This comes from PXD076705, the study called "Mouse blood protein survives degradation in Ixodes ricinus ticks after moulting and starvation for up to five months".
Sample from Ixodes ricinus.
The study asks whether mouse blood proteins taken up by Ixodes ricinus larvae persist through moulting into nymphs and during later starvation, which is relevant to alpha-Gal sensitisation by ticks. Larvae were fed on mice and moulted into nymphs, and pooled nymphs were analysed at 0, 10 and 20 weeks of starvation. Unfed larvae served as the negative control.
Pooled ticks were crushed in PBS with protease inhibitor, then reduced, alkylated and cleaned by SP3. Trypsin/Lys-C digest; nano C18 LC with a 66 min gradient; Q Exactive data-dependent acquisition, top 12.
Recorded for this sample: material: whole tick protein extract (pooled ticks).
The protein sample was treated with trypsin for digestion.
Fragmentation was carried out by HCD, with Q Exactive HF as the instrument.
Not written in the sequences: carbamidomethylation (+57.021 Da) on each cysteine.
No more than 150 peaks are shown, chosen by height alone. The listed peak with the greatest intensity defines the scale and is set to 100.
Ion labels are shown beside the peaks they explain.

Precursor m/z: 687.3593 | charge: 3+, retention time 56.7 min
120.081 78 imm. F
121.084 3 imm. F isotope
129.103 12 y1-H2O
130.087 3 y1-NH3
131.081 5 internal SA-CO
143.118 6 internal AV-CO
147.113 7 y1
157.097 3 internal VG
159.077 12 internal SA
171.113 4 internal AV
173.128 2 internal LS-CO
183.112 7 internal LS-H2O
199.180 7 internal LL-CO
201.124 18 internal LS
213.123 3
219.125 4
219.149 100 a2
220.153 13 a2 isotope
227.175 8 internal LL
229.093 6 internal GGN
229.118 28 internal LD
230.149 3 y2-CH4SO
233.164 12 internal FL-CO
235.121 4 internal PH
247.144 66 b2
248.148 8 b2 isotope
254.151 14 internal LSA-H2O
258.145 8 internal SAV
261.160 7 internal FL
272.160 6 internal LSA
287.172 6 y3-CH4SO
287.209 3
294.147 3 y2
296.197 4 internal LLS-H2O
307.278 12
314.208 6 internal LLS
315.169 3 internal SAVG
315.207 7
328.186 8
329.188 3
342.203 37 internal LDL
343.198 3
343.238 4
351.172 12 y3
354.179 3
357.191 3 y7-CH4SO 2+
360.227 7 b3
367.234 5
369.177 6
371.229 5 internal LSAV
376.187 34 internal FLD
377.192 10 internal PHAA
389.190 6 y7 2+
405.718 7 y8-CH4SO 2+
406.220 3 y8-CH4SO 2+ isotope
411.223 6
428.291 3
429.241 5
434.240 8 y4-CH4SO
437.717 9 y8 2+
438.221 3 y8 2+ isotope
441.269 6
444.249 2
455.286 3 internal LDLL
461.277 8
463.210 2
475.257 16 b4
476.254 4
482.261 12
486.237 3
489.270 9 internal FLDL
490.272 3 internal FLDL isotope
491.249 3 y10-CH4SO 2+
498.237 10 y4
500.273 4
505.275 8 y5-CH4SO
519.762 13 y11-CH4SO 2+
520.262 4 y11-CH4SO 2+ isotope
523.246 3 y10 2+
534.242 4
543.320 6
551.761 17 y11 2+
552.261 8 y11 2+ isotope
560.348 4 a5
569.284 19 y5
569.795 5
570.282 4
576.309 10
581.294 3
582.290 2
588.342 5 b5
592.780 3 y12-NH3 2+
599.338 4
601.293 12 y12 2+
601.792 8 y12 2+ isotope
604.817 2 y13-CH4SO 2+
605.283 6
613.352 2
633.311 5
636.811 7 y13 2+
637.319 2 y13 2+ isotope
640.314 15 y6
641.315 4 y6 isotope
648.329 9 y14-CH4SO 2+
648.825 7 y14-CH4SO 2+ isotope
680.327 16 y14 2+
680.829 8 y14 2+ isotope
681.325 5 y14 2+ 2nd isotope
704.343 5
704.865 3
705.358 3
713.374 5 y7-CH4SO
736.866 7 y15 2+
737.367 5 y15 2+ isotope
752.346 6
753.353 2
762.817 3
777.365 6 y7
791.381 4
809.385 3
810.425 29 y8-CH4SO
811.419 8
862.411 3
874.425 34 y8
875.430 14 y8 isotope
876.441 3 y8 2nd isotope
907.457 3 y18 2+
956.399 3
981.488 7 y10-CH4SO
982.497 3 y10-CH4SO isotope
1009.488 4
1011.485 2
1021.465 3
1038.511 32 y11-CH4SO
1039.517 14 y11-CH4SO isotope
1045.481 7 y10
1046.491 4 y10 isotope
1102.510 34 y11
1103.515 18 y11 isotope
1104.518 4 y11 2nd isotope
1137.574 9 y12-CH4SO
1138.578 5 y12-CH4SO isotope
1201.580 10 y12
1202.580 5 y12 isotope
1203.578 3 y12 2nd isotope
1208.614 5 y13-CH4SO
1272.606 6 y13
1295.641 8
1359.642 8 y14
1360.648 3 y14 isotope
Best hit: VFLDLLSAVGGNPHAAFGM(ox)K 0.99
Order taken from the database: V1-F2, G11-N12